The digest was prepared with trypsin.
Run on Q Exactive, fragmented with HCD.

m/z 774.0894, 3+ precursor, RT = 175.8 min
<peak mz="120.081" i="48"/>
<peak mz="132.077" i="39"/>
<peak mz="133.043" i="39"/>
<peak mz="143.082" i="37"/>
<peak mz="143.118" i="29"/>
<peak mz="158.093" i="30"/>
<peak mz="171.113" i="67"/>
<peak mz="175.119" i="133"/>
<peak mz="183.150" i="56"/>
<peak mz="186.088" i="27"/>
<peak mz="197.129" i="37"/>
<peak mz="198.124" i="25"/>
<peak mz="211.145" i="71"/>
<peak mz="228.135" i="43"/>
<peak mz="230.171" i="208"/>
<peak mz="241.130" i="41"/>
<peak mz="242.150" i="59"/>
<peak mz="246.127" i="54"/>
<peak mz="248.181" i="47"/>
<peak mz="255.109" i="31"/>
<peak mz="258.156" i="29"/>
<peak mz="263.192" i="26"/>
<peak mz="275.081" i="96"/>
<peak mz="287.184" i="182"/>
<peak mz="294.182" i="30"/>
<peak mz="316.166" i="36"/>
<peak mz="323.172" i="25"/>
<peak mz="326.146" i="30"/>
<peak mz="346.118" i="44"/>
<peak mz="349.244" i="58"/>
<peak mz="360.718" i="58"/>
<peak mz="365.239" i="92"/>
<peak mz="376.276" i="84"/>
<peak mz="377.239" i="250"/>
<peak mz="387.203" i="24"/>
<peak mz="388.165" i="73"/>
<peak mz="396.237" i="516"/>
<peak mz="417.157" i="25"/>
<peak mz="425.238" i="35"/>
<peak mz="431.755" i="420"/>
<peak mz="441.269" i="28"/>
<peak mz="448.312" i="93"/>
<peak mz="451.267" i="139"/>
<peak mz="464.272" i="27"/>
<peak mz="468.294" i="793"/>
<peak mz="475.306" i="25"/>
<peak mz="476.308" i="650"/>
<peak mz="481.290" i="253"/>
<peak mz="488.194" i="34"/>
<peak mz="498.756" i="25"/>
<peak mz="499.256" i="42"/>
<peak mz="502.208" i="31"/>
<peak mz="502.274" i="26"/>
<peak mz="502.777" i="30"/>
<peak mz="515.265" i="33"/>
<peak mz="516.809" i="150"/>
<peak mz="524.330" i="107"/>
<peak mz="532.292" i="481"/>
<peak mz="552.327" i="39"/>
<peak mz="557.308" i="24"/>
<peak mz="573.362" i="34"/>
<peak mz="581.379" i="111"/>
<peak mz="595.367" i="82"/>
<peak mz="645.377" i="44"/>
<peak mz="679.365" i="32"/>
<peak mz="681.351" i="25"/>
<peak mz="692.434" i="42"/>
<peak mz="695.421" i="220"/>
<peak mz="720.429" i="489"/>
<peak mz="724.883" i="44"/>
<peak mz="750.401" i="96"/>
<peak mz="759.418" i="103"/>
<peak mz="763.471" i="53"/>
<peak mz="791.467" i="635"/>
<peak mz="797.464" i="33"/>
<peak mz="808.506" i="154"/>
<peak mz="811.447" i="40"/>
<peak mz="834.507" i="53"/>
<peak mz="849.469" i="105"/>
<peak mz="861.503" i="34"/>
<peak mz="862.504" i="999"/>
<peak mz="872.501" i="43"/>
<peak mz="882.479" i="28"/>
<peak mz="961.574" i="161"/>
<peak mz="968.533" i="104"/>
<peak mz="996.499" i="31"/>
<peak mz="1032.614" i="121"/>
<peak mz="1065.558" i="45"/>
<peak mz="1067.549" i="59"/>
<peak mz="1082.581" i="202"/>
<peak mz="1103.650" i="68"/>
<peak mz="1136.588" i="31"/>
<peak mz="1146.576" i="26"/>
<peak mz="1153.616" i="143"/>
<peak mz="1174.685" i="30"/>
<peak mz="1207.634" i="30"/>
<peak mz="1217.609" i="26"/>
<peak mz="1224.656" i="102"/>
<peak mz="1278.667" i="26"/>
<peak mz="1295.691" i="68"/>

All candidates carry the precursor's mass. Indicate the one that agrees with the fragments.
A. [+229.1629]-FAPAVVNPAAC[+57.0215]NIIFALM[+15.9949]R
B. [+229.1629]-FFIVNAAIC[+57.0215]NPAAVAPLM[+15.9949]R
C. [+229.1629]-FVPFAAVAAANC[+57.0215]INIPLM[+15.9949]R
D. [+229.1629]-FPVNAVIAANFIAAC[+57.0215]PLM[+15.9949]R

C, peptide [+229.1629]-FVPFAAVAAANC[+57.0215]INIPLM[+15.9949]R. b and y ion matches: 2 for A, 3 for B, 17 for C and 4 for D.

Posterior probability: 99%
Peak identities: 862.504 (b6), 468.294 (y4-CH4SO), 476.308 (b2), 791.467 (b5), 720.429 (b4), 532.292 (y4), 377.239 (b1), 695.421 (y6-CH4SO), 230.171 (tag ion), 1082.581 (y9-CH4SO), 961.574 (b7), 808.506 (y7-CH4SO), 1153.616 (y10-CH4SO), 175.119 (y1), 1032.614 (b8), 581.379 (y5-CH4SO), 968.533 (y8-CH4SO), 759.418 (y6), 1224.656 (y11-CH4SO), 275.081 (int. NC[+57.0215]), 448.312 (a2), 388.165 (int. NC[+57.0215]I), 211.145 (int. IP), 1295.691 (y12-CH4SO), 1103.650 (b9), 171.113 (int. AV), 242.150 (int. AAV), 349.244 (a1), 183.150 (int. IP-CO), 834.507 (a6), 763.471 (a5), 120.081 (imm. F), 346.118 (int. ANC[+57.0215]), 645.377 (y5), 872.501 (y7), 228.135 (int. IN), 692.434 (a4), 133.043 (imm. C(cam)), 197.129 (int. VP), 143.082 (int. AA), 316.166 (int. PFA), 573.362 (b3), 515.265 (y4-NH3), 502.208 (int. NC[+57.0215]IN), 1174.685 (b10), 158.093 (y1-NH3), 258.156 (y2-CH4SO), 143.118 (int. AV-CO), 186.088 (int. AN), 1217.609 (y10), 1146.576 (y9), 417.157 (int. AANC[+57.0215]), 557.308 (int. PFAAVA), 387.203 (int. PFAA)